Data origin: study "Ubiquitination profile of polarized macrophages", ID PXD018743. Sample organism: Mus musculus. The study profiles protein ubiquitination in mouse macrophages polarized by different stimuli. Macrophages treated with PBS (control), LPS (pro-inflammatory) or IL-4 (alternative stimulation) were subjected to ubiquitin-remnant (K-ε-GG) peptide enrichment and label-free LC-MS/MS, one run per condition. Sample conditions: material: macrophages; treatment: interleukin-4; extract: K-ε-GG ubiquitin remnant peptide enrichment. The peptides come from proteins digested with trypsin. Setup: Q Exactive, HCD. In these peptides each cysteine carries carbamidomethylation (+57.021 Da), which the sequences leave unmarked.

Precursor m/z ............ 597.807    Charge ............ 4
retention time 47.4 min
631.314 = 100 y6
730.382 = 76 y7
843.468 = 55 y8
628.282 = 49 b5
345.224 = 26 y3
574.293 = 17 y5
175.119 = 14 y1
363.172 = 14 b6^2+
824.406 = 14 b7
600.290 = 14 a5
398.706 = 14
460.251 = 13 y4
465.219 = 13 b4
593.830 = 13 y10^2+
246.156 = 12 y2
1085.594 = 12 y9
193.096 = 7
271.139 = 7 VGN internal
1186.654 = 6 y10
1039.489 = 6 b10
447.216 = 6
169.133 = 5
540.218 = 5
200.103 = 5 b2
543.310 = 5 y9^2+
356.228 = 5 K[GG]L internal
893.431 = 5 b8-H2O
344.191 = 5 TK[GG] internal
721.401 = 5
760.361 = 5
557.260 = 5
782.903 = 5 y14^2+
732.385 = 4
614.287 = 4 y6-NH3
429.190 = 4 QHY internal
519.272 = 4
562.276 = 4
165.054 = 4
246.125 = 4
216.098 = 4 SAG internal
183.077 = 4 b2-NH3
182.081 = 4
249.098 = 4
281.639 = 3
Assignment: AQQHYPVSAGYTK[GG]LVGNDVAR
Estimated probability: 99%
PTMs: a diglycine remnant of ubiquitin on K13; Explained intensity: 86%; Bond coverage: 16 of 20; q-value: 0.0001; Protein's organism: Mus musculus; Residues the ladder does not order: A1-Q2, Q3-H4, S8-G10